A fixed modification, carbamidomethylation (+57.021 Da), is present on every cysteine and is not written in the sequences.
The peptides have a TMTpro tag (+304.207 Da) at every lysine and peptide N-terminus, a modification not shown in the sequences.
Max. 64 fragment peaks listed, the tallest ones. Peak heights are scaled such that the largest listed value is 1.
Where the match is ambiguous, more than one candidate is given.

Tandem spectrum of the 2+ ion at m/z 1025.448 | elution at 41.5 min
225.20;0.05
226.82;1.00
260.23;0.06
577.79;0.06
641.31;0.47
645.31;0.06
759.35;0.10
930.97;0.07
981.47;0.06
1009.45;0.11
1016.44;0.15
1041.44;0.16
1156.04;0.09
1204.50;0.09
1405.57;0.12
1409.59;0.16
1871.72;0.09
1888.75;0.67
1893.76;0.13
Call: GN[Ammonia-loss]GENSYGGNGDMTYAR 35% / something else 65%
What each peak is: y5 (641.31), b12 (1409.59), y10 (1041.44), prec-H2O^2 (1016.44), y13 (1405.57), b7 (1009.45), b5 (759.35), y11 (1204.50), b4 (645.31)

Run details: Enzyme used for proteolysis: trypsin. Acquisition instrument: Orbitrap Fusion Lumos.